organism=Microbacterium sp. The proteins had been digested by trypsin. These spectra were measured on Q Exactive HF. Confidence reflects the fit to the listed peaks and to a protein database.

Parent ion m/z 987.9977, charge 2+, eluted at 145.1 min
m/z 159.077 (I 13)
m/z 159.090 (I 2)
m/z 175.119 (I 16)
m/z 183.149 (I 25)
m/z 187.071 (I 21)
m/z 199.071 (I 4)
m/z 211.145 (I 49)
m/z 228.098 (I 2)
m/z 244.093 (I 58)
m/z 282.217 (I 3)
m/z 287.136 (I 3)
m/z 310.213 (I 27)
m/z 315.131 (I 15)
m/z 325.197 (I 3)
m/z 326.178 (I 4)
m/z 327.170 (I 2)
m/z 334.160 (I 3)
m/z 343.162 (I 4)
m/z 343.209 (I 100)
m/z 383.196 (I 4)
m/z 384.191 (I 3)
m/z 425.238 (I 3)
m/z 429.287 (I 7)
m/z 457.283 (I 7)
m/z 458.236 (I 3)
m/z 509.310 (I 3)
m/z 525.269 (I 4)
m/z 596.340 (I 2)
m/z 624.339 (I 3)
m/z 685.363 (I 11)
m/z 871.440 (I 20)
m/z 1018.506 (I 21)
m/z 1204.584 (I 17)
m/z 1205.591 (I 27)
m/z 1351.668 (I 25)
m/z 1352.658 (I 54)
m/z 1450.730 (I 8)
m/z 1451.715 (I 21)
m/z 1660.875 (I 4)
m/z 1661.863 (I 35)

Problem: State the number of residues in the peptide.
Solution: It contains 18 residues.

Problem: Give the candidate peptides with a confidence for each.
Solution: DAGAPLVFWFWGGIDPAR
Posterior probability: 99%
Runners-up: none found

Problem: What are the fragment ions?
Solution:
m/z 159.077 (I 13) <a2>
m/z 159.090 (I 2) <W immonium>
m/z 175.119 (I 16) <y1>
m/z 183.149 (I 25) <internal PL-CO>
m/z 187.071 (I 21) <b2>
m/z 199.071 (I 4) <unassigned>
m/z 211.145 (I 49) <internal PL>
m/z 228.098 (I 2) <unassigned>
m/z 244.093 (I 58) <b3>
m/z 282.217 (I 3) <unassigned>
m/z 287.136 (I 3) <a4>
m/z 310.213 (I 27) <internal PLV>
m/z 315.131 (I 15) <b4>
m/z 325.197 (I 3) <y3-H2O>
m/z 326.178 (I 4) <y3-NH3>
m/z 327.170 (I 2) <unassigned>
m/z 334.160 (I 3) <unassigned>
m/z 343.162 (I 4) <internal GGID>
m/z 343.209 (I 100) <y3>
m/z 383.196 (I 4) <internal GIDP>
m/z 384.191 (I 3) <unassigned>
m/z 425.238 (I 3) <unassigned>
m/z 429.287 (I 7) <unassigned>
m/z 457.283 (I 7) <internal PLVF>
m/z 458.236 (I 3) <y4>
m/z 509.310 (I 3) <unassigned>
m/z 525.269 (I 4) <b6>
m/z 596.340 (I 2) <a7>
m/z 624.339 (I 3) <b7>
m/z 685.363 (I 11) <y7>
m/z 871.440 (I 20) <y8>
m/z 1018.506 (I 21) <y9>
m/z 1204.584 (I 17) <y10>
m/z 1205.591 (I 27) <unassigned>
m/z 1351.668 (I 25) <y11>
m/z 1352.658 (I 54) <unassigned>
m/z 1450.730 (I 8) <y12>
m/z 1451.715 (I 21) <unassigned>
m/z 1660.875 (I 4) <y14>
m/z 1661.863 (I 35) <unassigned>

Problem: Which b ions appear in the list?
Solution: b2, b3, b4, b6 and b7.

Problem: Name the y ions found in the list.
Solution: y1, y3, y4, y7, y8, y9, y10, y11, y12 and y14.

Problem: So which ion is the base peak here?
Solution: Peak m/z 343.209 -> y3: the last 3 residues (PAR), charge 1+.